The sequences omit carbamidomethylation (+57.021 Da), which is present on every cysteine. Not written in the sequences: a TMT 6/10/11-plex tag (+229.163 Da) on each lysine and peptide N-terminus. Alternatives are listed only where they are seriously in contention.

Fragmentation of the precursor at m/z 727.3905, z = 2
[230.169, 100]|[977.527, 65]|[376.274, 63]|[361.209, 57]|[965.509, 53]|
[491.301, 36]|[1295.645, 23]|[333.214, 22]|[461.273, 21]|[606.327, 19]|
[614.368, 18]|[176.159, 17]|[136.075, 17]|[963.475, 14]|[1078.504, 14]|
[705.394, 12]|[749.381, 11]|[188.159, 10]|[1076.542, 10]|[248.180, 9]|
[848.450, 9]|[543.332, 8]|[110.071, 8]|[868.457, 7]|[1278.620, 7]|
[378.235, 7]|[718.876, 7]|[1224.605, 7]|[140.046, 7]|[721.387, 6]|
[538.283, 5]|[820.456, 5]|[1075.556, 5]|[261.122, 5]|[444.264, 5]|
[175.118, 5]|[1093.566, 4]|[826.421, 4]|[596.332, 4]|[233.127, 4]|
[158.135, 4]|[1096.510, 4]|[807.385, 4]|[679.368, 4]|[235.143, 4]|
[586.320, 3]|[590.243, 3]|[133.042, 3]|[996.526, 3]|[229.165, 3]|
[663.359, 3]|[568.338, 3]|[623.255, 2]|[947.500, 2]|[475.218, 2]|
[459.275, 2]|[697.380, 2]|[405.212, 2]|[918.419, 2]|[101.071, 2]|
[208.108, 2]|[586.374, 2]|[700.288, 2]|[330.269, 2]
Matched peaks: 376.27 (y(1)), 491.30 (y(2)), 606.33 (y(3)), 705.39 (y(4)), 868.46 (y(5)), 965.51 (y(6)), 1093.57 (y(7)), 361.21 (b(1)), 586.32 (b(3)), 749.38 (b(4)), 848.45 (b(5)), 963.48 (b(6)), 1078.50 (b(7)), 947.50 (y(6)-H2O), 1075.56 (y(7)-H2O), 1076.54 (y(7)-NH3), 538.28 (y(7)-H2O²⁺), 333.21 (a(1)), 461.27 (a(2)), 721.39 (a(4)), 820.46 (a(5)), 718.88 (precursor-NH3²⁺), 233.13 (internal PY-CO), 261.12 (internal PY), 475.22 (internal PYVD), 590.24 (internal PYVDD), 101.07 (immonium Q), 136.08 (immonium Y), 230.17 (intact tag)
Peptide call: MQPYVDDK
Est. probability: 99%
Formula: C59[13C]8H106N12[15N]2O19S
Intensity explained: 67%
Cleavages seen: 7 of 7
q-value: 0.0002
Protein: EF-hand domain-containing protein (NEMVEDRAFT_v1g153193, A8DV03)
Position in protein: 373-380
Protein's organism: Nematostella vectensis
Measured neutral mass: 1452.766 Da
Stretches of unproven order: none

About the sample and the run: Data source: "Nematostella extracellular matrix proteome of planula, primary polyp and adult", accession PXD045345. The sample derives from Nematostella vectensis. Conditions of this sample: material: decellularized mesoglea (extracellular matrix). The protein sample was treated with trypsin for digestion. Acquired on Q Exactive.